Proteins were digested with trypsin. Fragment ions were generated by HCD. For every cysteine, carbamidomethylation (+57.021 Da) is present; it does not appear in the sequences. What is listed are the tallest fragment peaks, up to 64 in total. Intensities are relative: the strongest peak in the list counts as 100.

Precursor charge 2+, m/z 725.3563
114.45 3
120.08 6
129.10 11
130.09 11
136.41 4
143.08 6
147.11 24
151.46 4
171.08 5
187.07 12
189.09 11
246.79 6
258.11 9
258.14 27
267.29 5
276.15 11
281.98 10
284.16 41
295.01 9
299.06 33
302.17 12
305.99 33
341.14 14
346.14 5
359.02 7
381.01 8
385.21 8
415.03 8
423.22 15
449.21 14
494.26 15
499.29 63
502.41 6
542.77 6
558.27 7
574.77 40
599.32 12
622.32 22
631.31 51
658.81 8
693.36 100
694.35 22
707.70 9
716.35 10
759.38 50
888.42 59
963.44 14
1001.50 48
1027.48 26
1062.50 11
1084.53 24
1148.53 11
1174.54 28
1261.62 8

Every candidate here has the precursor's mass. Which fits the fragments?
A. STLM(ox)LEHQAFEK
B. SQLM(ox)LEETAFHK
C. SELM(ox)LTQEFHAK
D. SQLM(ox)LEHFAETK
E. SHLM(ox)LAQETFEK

Candidate A: STLM(ox)LEHQAFEK. Matched fragment ions of the b and y series: 17 for A, 1 for B, 3 for C, 1 for D and 5 for E.

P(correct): 99%
Labelled peaks: 120.08 Imm-F, 129.10 y(1)-H2O, 130.09 y(1)-NH3, 147.11 y(1), 171.08 b(2)-H2O, 189.09 b(2), 258.14 y(2)-H2O, 276.15 y(2), 284.16 b(3)-H2O, 302.17 b(3), 385.21 b(4)-CH4SO, 423.22 y(3), 449.21 b(4), 494.26 y(4), 542.77 y(9)-CH4SO++, 574.77 y(9)++, 599.32 y(10)-CH4SO++, 622.32 y(5), 631.31 y(10)++, 693.36 prec-CH4SO++, 716.35 prec-H2O++, 759.38 y(6), 888.42 y(7), 1001.50 y(8), 1027.48 b(9), 1084.53 y(9)-CH4SO, 1148.53 y(9), 1174.54 b(10), 1261.62 y(10)